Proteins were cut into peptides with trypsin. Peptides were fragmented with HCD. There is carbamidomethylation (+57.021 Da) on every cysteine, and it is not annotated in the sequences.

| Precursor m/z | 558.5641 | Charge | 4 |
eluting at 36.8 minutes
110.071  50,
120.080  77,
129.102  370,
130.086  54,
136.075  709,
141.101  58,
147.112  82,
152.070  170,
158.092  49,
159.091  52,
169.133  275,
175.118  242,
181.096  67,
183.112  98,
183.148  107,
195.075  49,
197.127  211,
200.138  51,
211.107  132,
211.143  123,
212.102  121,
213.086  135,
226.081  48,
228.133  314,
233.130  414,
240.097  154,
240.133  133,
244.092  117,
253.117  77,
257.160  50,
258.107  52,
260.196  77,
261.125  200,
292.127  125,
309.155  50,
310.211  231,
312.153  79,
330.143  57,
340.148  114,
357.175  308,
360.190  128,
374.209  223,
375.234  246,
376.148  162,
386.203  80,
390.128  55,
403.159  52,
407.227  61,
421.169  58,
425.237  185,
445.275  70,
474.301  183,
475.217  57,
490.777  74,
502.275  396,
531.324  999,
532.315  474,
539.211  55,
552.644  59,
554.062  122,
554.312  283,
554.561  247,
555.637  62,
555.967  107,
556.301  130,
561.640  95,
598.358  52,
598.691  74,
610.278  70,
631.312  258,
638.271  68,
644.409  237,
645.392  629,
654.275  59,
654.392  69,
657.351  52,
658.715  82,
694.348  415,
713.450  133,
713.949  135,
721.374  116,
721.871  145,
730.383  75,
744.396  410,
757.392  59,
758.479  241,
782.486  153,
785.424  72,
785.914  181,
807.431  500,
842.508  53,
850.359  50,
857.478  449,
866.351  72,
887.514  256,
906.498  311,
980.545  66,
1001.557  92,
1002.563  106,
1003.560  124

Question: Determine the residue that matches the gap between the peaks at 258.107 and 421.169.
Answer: With a residue mass of 163.063, tyrosine (Y) matches the gap of 163.062.

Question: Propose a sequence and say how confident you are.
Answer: QEYQEKGVRVLEKLGVTVR - 99%

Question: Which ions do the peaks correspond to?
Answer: 175.118 y1; 375.234 y3; 474.301 y4; 531.324 y5; 644.409 y6; 713.450 y13(2+); 658.715 y17(3+); 258.107 b2; 421.169 b3; 730.383 b12(2+); 158.092 y1-17; 257.160 y2-17; 240.097 b2-18; 403.159 b3-18; 657.351 b11-17(2+); 721.374 b12-18(2+); 721.871 b12-17(2+); 785.424 b13-18(2+); 785.914 b13-17(2+); 554.062 precursor-18(4+); 554.312 precursor-17(4+); 386.203 int. QEK; 136.075 imm(Y); 554.561 precursor-17(4+) M+1; 713.949 y13(2+) M+1